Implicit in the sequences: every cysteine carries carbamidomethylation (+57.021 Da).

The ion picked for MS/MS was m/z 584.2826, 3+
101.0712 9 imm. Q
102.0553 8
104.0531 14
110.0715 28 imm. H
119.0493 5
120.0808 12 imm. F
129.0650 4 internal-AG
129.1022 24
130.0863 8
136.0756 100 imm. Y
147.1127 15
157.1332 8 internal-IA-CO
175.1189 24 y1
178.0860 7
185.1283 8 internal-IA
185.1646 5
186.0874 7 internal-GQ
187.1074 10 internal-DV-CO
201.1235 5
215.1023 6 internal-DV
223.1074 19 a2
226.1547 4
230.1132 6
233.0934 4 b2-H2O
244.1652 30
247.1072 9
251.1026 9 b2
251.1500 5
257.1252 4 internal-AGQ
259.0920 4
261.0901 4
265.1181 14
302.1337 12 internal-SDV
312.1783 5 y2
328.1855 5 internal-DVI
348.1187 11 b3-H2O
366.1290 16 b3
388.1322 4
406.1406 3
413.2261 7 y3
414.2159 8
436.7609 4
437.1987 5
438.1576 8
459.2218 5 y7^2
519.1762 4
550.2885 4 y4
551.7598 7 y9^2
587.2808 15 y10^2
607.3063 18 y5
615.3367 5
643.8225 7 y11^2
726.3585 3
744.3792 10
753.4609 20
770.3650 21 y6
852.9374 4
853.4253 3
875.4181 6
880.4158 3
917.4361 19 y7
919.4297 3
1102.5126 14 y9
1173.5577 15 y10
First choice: YSDVIAGQFYGHTHR [99%]
Modified residues: none
Elemental formula: C79H111N23O23
Theoretical neutral mass: 1749.8223 Da
Intensity explained: 62%
Bond coverage: 12 of 14
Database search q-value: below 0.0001
Species: Homo sapiens
Order not fixed by the main ion series: Y1-S2, G7-Q8

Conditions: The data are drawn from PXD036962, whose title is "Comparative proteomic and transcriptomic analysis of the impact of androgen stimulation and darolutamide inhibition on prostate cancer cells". Source organism: Homo sapiens. Conditions of this sample: strain: VCaP; material: prostate cancer cell line. The protein sample was treated with trypsin for digestion. Run on Q Exactive Plus, fragmented with HCD.